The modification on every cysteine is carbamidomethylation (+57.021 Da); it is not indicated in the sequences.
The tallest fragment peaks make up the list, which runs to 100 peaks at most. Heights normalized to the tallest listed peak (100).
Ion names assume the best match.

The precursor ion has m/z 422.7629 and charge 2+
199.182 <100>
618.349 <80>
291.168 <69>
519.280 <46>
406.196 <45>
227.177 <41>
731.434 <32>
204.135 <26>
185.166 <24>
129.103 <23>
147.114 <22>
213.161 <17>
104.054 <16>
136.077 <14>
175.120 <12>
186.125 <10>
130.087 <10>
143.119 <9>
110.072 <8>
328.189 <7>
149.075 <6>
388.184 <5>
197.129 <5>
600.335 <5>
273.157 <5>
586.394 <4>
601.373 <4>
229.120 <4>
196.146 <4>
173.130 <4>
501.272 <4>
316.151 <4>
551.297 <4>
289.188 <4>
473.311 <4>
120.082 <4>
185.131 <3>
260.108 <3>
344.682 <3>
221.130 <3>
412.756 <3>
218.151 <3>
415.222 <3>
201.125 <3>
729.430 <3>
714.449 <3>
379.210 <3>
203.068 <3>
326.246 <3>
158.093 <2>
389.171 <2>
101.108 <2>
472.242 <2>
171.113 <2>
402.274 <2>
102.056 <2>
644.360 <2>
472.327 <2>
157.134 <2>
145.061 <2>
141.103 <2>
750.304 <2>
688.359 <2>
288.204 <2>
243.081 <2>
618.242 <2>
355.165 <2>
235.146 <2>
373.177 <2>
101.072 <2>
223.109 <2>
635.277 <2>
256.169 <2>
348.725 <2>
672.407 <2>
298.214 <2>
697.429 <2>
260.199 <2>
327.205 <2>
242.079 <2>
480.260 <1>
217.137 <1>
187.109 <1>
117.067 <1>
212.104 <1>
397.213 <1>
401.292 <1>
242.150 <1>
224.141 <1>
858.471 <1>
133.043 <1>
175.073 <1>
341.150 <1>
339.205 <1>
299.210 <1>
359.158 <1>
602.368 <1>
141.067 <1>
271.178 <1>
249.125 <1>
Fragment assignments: 101.108 immonium K | 117.067 internal SG-CO | 129.103 y1-H2O | 130.087 y1-NH3 | 145.061 internal SG | 147.114 y1 | 175.073 internal DS-CO | 185.166 internal LV-CO | 186.125 y2-H2O | 187.109 y2-NH3 | 199.182 a2 | 201.125 internal LD-CO | 203.068 internal DS | 204.135 y2 | 213.161 internal LV | 227.177 b2 | 229.120 internal LD | 273.157 y3-H2O | 291.168 y3 | 316.151 internal LDS | 326.246 b3 | 328.189 internal VLD | 373.177 internal LDSG | 388.184 y4-H2O | 389.171 y4-NH3 | 406.196 y4 | 415.222 internal VLDS | 501.272 y5-H2O | 519.280 y5 | 600.335 y6-H2O | 618.349 y6 | 731.434 y7
Peptide: ILVLDSGK
Probability: 0.99
PTMs: none
Chemical formula: C38H69N9O12
Calculated monoisotopic mass: 843.5066 Da
Precursor mass error: +5.5 ppm
Matched intensity: 75%
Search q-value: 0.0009
Protein: Multiple drug resistance-associated protein-like transporter 1 (MLT1, Q5A762)
Taxon: Candida albicans
Neutral mass: 843.511 Da

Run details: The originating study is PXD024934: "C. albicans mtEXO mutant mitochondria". The sample was obtained from Candida albicans. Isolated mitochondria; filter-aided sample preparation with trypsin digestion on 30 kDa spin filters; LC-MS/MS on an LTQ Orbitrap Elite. Sample conditions: material: isolated mitochondria; extract: FASP trypsin digest. enzyme=trypsin. MS instrument: LTQ Orbitrap Elite | fragmentation: HCD.